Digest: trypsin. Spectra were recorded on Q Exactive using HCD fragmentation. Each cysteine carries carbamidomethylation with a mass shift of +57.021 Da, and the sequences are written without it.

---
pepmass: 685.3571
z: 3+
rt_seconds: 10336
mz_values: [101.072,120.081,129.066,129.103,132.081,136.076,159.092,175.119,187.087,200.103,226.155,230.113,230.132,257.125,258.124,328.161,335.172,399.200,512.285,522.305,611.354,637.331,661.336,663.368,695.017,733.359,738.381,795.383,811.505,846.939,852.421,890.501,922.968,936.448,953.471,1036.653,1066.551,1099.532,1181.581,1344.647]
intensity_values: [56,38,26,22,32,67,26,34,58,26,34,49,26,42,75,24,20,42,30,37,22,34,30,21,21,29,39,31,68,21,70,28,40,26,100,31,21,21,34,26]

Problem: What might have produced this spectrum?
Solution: {"GAQAAIVVYDITNTDTFVR": "99%"}

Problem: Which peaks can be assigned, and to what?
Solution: 101.072 a2, 120.081 immonium F, 129.066 b2, 136.076 immonium Y, 175.119 y1, 200.103 AQ internal, 257.125 b3, 328.161 b4, 399.200 b5, 512.285 b6, 522.305 y4, 611.354 b7, 637.331 y5, 738.381 y6, 852.421 y7, 936.448 y8-NH3, 953.471 y8, 1066.551 y9, 1181.581 y10, 1344.647 y11

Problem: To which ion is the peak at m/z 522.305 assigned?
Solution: Assignment for m/z 522.305: y4, i.e. the last 4 residues (TFVR), charge 1+.

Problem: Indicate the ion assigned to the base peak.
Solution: The m/z 953.471 peak is y8, meaning the last 8 residues (TNTDTFVR), charge 1+.